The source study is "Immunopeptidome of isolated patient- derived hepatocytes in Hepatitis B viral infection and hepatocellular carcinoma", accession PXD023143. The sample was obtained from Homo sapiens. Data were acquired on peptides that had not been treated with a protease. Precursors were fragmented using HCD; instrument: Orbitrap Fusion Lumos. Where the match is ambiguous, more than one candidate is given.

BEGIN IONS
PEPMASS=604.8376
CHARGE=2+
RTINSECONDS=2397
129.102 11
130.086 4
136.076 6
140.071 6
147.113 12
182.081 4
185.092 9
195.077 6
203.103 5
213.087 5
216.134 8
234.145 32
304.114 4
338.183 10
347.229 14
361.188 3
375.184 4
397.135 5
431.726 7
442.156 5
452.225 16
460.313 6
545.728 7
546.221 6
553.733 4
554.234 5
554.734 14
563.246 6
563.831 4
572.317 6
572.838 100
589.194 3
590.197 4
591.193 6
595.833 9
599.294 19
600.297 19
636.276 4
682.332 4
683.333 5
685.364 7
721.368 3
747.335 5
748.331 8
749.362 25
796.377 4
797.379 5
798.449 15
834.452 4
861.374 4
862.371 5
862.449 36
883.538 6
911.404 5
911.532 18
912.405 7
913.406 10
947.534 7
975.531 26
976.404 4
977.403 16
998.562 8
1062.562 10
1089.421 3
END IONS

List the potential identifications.
SRM[Oxidation]SASILLSK
Assignment confidence: very high

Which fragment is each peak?
147.113: y1 | 234.145: y2 | 347.229: y3 | 460.313: y4 | 636.276: b6 | 749.362: b7 | 375.184: b7^2 | 862.449: b8 | 431.726: b8^2 | 975.531: b9 | 1062.562: b10 | 129.102: y1-18 | 130.086: y1-17 | 216.134: y2-18 | 685.364: b7-64 | 798.449: b8-64 | 911.532: b9-64 | 998.562: b10-64 | 721.368: a7 | 834.452: a8 | 947.534: a9 | 572.838: parent-64^2 | 595.833: parent-18^2